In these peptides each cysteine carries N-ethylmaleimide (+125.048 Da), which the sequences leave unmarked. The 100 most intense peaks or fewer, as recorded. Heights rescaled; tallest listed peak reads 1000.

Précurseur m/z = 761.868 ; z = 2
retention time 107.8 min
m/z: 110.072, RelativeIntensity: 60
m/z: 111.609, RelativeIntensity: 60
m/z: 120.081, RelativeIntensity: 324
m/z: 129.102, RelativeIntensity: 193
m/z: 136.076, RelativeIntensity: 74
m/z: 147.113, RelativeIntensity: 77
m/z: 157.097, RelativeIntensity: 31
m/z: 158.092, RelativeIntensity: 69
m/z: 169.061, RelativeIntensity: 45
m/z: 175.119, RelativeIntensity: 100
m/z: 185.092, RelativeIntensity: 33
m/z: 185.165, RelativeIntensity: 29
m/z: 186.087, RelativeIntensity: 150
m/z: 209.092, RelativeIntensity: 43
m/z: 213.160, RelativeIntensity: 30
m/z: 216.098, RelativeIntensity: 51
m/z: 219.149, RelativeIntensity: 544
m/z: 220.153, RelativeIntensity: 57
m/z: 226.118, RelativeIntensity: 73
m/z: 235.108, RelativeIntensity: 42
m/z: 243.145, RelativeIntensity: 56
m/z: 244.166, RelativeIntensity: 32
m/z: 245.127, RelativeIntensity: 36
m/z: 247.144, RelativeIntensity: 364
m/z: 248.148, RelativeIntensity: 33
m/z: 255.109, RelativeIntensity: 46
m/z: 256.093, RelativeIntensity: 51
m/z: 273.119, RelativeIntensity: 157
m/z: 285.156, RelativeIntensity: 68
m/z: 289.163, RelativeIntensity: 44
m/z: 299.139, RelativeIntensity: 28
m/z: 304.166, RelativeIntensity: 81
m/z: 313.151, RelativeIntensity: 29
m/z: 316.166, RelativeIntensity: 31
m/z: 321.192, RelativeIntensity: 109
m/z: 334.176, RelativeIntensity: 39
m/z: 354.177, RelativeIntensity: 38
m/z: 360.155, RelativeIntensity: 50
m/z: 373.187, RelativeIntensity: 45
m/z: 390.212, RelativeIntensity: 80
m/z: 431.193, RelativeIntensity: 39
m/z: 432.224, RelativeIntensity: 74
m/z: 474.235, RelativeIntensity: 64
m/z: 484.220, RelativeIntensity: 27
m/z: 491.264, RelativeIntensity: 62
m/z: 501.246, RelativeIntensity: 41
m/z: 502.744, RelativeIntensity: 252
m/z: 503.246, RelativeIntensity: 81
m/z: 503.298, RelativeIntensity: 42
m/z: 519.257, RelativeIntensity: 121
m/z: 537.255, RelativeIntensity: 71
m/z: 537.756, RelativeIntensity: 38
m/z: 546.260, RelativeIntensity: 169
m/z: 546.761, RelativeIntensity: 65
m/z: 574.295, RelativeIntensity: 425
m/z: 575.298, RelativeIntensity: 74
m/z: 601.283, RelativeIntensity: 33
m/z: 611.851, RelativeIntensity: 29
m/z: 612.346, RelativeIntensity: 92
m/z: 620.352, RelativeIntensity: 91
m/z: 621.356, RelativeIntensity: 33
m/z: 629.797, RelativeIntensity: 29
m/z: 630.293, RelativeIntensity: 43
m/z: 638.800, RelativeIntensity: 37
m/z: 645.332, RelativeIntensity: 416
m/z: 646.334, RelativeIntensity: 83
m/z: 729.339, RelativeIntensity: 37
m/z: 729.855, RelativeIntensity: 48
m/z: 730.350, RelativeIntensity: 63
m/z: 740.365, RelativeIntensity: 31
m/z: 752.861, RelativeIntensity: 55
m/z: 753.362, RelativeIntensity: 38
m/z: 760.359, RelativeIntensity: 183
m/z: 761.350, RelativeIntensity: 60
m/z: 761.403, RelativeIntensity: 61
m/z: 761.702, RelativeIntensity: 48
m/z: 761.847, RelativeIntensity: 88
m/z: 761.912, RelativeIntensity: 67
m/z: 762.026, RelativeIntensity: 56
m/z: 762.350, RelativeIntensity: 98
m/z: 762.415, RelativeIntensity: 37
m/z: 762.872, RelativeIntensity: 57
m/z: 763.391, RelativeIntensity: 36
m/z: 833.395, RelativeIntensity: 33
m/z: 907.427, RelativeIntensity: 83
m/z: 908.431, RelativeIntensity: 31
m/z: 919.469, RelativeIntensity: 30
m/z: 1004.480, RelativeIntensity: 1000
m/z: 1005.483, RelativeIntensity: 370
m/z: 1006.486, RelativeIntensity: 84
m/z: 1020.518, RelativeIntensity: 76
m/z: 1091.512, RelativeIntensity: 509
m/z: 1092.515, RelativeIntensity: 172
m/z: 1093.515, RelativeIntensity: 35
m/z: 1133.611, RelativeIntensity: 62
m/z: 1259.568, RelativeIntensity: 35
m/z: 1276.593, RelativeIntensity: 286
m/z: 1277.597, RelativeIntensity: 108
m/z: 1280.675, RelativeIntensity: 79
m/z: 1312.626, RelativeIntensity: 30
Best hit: FVGQSPFDAPSTGGR - 0.99
Modifications: none | Chemical formula: C67H99N19O22 | Theoretical neutral mass: 1521.7212 Da | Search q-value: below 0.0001 | Precursor neutral mass: 1521.721 Da
Interpreted peaks: 120.081 imm. F | 129.102 int VG-28 | 157.097 int VG | 158.092 y1-17 | 175.119 y1 | 185.092 int SP | 186.087 int GQ | 216.098 int QS | 219.149 a2 | 220.153 a2+i | 245.127 int PF | 247.144 b2 | 248.148 b2+i | 255.109 int GQS-18 | 273.119 int GQS | 285.156 int VGQ | 289.163 y3 | 304.166 b3 | 313.151 int QSP | 360.155 int PFD | 373.187 y4-17 | 390.212 y4 | 431.193 int PFDA | 432.224 b4 | 491.264 a5 | 501.246 b5-18 | 502.744 y10^2 | 503.246 y10^2+i | 519.257 b5 | 537.255 y11-18^2 | 537.756 y11-18^2+i | 546.260 y11^2 | 546.761 y11^2+i | 574.295 y6 | 575.298 y6+i | 601.283 y12-18^2 | 629.797 y13-18^2 | 630.293 y13-18^2+i | 638.800 y13^2 | 645.332 y7 | 646.334 y7+i | 752.861 parent-18^2 | 753.362 parent-18^2+i | 907.427 y9 | 908.431 y9+i | 1004.480 y10 | 1005.483 y10+i | 1006.486 y10+2i | 1091.512 y11 | 1092.515 y11+i | 1093.515 y11+2i | 1259.568 y13-17 | 1276.593 y13 | 1277.597 y13+i

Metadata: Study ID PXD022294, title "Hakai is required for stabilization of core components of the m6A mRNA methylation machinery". Sample species: Drosophila melanogaster. Recorded for this sample: strain: S2R+; material: cells; genotype: control knockdown (lacZ dsRNA). Cleavage enzyme: trypsin. Instrument: Q Exactive Plus, HCD.